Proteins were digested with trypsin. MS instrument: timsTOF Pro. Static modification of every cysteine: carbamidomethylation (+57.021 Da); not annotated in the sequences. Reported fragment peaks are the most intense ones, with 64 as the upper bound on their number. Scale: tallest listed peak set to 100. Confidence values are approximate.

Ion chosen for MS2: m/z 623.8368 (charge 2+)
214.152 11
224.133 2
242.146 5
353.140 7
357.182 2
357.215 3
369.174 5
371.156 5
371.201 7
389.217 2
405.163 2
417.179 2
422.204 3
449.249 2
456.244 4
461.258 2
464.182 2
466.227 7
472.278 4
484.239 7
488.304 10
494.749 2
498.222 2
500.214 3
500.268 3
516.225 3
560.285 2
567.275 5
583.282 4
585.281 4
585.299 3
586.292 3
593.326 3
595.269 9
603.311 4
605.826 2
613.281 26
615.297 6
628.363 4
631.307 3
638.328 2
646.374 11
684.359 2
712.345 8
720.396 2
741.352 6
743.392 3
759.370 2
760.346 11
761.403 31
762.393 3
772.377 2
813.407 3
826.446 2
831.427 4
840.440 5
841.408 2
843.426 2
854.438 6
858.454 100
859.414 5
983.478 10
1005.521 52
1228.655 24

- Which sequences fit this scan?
  * QIFPDGTLEVK (near certain)

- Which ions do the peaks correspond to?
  {"214.152": "a(2)", "242.146": "b(2)", "357.215": "y(3)-H2O", "371.156": "internal PDGT", "389.217": "b(3)", "484.239": "internal PDGTL", "488.304": "y(4)", "494.749": "y(9)-NH3(2+)", "583.282": "b(5)-H2O", "613.281": "internal PDGTLE", "628.363": "y(6)-H2O", "646.374": "y(6)", "741.352": "b(7)-H2O", "743.392": "y(7)-H2O", "759.370": "b(7)", "761.403": "y(7)", "840.440": "y(8)-H2O", "854.438": "b(8)-H2O", "858.454": "y(8)", "983.478": "b(9)-H2O", "1005.521": "y(9)"}

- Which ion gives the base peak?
  That's y(8) at m/z 858.454, in other words the last 8 residues (PDGTLEVK), charge 1+.